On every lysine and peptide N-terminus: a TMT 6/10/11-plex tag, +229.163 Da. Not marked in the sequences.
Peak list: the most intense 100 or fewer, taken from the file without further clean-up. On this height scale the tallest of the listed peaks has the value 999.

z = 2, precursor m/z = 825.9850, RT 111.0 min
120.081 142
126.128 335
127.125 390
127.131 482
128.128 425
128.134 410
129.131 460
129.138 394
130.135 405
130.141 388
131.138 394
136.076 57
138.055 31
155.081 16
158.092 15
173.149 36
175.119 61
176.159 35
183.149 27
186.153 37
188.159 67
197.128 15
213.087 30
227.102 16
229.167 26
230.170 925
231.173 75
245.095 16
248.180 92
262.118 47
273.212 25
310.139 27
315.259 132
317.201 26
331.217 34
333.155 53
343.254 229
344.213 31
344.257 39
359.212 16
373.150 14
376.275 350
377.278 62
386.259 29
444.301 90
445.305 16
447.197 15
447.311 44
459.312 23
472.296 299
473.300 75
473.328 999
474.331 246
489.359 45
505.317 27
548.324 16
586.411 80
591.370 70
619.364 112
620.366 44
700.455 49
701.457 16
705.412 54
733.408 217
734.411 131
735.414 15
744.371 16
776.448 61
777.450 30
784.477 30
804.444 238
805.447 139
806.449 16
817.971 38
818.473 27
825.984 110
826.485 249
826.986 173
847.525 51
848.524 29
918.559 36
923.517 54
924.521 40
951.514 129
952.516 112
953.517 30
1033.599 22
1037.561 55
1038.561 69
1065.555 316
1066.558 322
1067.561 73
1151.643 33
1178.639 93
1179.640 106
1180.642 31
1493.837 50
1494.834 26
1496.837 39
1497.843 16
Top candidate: LEFNAFNIPK 0.99
Chemical formula: C73[13C]8H125N15[15N]2O19
Calculated monoisotopic mass: 1649.9547 Da
Cleavages seen: 9 of 9
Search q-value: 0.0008
Neutral mass: 1649.955 Da
Annotated peaks:
mz,ion
120.081,F immonium
126.128,tag reporter
127.125,tag reporter
127.131,tag reporter
128.128,tag reporter
128.134,tag reporter
129.131,tag reporter
129.138,tag reporter
130.135,tag reporter
130.141,tag reporter
131.138,tag reporter
230.170,cleaved tag
231.173,cleaved tag isotope
262.118,int(FN)
315.259,a1
333.155,int(FNA)
343.254,b1
344.257,b1 isotope
376.275,y1
377.278,y1 isotope
444.301,a2
445.305,a2 isotope
447.197,int(NAFN)
472.296,b2
473.300,b2 isotope
473.328,y2
474.331,y2 isotope
586.411,y3
591.370,a3
619.364,b3
620.366,b3 isotope
700.455,y4
701.457,y4 isotope
705.412,a4
733.408,b4
734.411,b4 isotope
735.414,b4 2nd isotope
776.448,a5
777.450,a5 isotope
804.444,b5
805.447,b5 isotope
806.449,b5 2nd isotope
825.984,precursor(2+)
847.525,y5
848.524,y5 isotope
918.559,y6
923.517,a6
924.521,a6 isotope
951.514,b6
952.516,b6 isotope
953.517,b6 2nd isotope
1037.561,a7
1038.561,a7 isotope
1065.555,b7
1066.558,b7 isotope
1067.561,b7 2nd isotope
1178.639,b8
1179.640,b8 isotope
1180.642,b8 2nd isotope

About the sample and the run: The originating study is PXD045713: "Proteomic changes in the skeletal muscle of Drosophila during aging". Species of origin: Drosophila melanogaster. The sample: run type: fraction series; strain: w1118; material: thorax (skeletal muscle), male; mixed conditions: age 1 week and 8 weeks; fraction: 8. Peptides were produced with trypsin as the protease. These are HCD spectra acquired on Orbitrap Fusion.